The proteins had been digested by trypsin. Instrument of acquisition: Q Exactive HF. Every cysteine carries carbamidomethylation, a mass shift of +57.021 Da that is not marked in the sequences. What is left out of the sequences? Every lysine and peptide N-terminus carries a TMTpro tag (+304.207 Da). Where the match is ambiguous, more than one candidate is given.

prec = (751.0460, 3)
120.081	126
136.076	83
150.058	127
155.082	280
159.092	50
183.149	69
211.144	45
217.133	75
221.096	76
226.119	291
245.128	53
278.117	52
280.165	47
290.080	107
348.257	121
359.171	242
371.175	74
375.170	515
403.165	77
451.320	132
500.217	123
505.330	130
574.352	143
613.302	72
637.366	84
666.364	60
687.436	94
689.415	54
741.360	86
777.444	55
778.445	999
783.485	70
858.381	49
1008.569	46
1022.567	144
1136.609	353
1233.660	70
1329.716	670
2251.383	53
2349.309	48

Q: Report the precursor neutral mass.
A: Subtract 1.00728 from the m/z and multiply the result by 3: 2250.116 Da.

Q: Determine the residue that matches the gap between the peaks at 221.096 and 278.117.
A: Difference 57.021, in line with glycine (G) (residue mass 57.021).

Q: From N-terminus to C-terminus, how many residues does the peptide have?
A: It contains 17 residues.

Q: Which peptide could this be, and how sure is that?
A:
1. SLCIPFNPLCELQPGAM (99%)

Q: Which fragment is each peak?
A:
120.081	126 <imm. F>
136.076	83 <?>
150.058	127 <y1>
155.082	280 <int(PG)>
159.092	50 <?>
183.149	69 <int(IP-CO)>
211.144	45 <int(IP)>
217.133	75 <int(PF-CO)>
221.096	76 <y2>
226.119	291 <int(QP)>
245.128	53 <int(PF)>
278.117	52 <y3>
280.165	47 <?>
290.080	107 <int(CE)>
348.257	121 <?>
359.171	242 <int(PFN)>
371.175	74 <int(CIP)>
375.170	515 <y4>
403.165	77 <int(LCE)>
451.320	132 <?>
500.217	123 <int(PLCE)>
505.330	130 <b2>
574.352	143 <?>
613.302	72 <int(PLCEL)>
637.366	84 <a3>
666.364	60 <?>
687.436	94 <?>
689.415	54 <?>
741.360	86 <int(PLCELQ)>
777.444	55 <?>
778.445	999 <b4>
783.485	70 <?>
858.381	49 <?>
1008.569	46 <?>
1022.567	144 <b6>
1136.609	353 <b7>
1233.660	70 <b8>
1329.716	670 <b9-NH3>
2251.383	53 <?>
2349.309	48 <?>

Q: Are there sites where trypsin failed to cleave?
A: Count: 0.

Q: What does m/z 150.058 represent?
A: The m/z 150.058 peak is y1, meaning the last residue (M), charge 1+.

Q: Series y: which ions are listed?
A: y1, y2, y3 and y4.